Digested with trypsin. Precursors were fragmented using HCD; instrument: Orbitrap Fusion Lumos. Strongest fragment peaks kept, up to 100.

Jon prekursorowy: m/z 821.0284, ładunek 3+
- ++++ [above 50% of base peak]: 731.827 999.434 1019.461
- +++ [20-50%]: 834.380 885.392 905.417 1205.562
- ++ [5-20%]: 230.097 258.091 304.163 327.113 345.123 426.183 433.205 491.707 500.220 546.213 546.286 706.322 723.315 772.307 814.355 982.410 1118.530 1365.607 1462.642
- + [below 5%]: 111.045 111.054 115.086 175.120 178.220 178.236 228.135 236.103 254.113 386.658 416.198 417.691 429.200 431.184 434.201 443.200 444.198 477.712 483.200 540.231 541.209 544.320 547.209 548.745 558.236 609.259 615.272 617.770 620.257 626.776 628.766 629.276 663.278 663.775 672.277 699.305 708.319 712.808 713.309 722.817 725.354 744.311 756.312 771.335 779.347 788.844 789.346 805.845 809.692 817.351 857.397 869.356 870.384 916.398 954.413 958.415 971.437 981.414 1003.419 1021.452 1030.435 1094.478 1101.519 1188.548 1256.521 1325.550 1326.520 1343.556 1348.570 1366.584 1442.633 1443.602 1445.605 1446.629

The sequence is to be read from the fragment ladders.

The uncharged mass of the precursor at m/z 821.0284 (3+) is 2460.063 Da.

From a start of water plus a proton (19.018), the y ions read from the C-terminal end:
y1 175.120: +156.102 = R
y2 304.163: +129.043 = E
y3 433.205: +129.042 = E
y4 546.286: +113.081 = L/I
y5 706.322: +160.036 = C(+57.02)
y6 834.380: +128.058 = Q
y7 905.417: +71.037 = A
y8 1019.461: +114.044 = N
y9 1118.530: +99.069 = V
y10 1205.562: +87.032 = S
y11 1365.607: +160.045 = C(+57.02)
y12 1462.642: +97.035 = P
Mass difference, last y ion to MH+: 998.43 = an unassigned stretch

Start at 1.007 (a proton) and follow the b series from the N-terminus:
b? 431.184: +430.177 = an unassigned stretch
b? 546.213: +115.029 = D
b? 772.307: +226.094 = a gap that could be E + P
b? 885.392: +113.085 = L/I
b? 999.434: +114.042 = N
b? 1256.521: +257.087 = a gap that could be C(+57.02) + P, or E + Q
b? 1343.556: +87.035 = S
b? 1442.633: +99.077 = V

What the steps support is (430.177 Da)D(226.094 Da)LNPC(cam)SVNAQC(cam)LEER; they leave the rest open. Mass does not tell L from I, so L stands for either.

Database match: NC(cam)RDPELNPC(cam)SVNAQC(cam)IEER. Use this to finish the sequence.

430.177 Da is NC(cam)R, whose residues add up to 430.175.
226.094 Da is PE, whose residues add up to 226.095.
Calculated mass 2460.058 Da; observed 2460.063 Da.

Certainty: 0.99
Peaks accounted for:
| m/z | ion |
|---|---|
| 175.120 | y1 |
| 228.135 | internal LN |
| 230.097 | internal PC(cam)-CO |
| 258.091 | internal PC(cam) |
| 304.163 | y2 |
| 327.113 | internal PC(cam)S-H2O |
| 345.123 | internal PC(cam)S |
| 386.658 | b6++ |
| 417.691 | y6++ |
| 431.184 | b3 |
| 433.205 | y3 |
| 443.200 | b7++ |
| 491.707 | b8-NH3++ |
| 500.220 | b8++ |
| 540.231 | b9-NH3++ |
| 546.213 | b4 |
| 546.286 | y4 |
| 548.745 | b9++ |
| 558.236 | internal PC(cam)SVN |
| 620.257 | b10-NH3++ |
| 628.766 | b10++ |
| 629.276 | internal PC(cam)SVNA |
| 663.278 | b11-H2O++ |
| 663.775 | b11-H2O++ iso1 |
| 672.277 | b11++ |
| 706.322 | y5 |
| 712.808 | b12-H2O++ |
| 713.309 | b12-H2O++ iso1 |
| 722.817 | y12-H2O++ |
| 723.315 | y12-NH3++ |
| 731.827 | y12++ |
| 744.311 | a6 |
| 772.307 | b6 |
| 788.844 | y13++ |
| 789.346 | y13++ iso1 |
| 805.845 | b14-NH3++ |
| 814.355 | b14++ |
| 817.351 | y6-NH3 |
| 834.380 | y6 |
| 857.397 | a7 |
| 885.392 | b7 |
| 905.417 | y7 |
| 971.437 | a8 |
| 981.414 | b8-H2O |
| 982.410 | b8-NH3 |
| 999.434 | b8 |
| 1019.461 | y8 |
| 1118.530 | y9 |
| 1188.548 | y10-NH3 |
| 1205.562 | y10 |
| 1256.521 | b10 |
| 1325.550 | b11-H2O |
| 1326.520 | b11-NH3 |
| 1343.556 | b11 |
| 1348.570 | y11-NH3 |
| 1365.607 | y11 |
| 1442.633 | b12 |
| 1445.605 | y12-NH3 |
| 1462.642 | y12 |